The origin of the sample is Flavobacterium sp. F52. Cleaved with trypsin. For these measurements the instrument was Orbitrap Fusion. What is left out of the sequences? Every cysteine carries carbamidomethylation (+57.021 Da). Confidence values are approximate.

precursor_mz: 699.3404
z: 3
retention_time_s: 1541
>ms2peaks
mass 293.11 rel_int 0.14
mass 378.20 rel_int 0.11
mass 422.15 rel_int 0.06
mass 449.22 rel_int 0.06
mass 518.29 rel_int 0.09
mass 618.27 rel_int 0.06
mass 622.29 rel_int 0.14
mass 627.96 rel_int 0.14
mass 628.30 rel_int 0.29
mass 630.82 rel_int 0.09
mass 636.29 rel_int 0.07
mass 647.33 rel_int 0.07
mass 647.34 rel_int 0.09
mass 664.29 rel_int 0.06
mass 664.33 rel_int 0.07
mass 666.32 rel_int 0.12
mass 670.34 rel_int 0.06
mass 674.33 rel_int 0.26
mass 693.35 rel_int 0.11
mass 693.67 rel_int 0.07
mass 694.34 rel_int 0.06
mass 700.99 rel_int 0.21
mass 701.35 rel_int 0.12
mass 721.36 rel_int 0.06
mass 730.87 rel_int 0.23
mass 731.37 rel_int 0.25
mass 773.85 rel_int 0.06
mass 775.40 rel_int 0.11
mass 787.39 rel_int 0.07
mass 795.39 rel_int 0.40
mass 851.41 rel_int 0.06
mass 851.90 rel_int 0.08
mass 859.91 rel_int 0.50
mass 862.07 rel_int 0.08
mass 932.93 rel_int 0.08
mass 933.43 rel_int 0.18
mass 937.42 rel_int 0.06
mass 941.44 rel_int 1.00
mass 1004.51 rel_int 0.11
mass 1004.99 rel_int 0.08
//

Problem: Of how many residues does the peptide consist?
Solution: The peptide has 17 residues.

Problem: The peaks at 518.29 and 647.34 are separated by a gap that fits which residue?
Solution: The spacing of 129.05 matches glutamate (E), whose residue mass is 129.04.

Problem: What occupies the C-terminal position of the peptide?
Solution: The residue is arginine (R).

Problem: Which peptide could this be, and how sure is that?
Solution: TIYEELSNKENQEEITR (prob. 0.99)

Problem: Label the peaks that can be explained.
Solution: 293.11 = int. YE; 378.20 = b3; 422.15 = int. YEE; 518.29 = y4; 618.27 = b5-H2O; 622.29 = y10-NH3++; 627.96 = y15+++; 628.30 = y15+++ isotope; 630.82 = y10++; 636.29 = b5; 647.34 = y5; 674.33 = y11++; 693.67 = precursor-NH3+++; 730.87 = y12++; 731.37 = y12++ isotope; 775.40 = y6; 795.39 = y13++; 851.41 = y14-NH3++; 851.90 = y14-NH3++ isotope; 859.91 = y14++; 932.93 = y15-NH3++; 933.43 = b8-NH3; 941.44 = y15++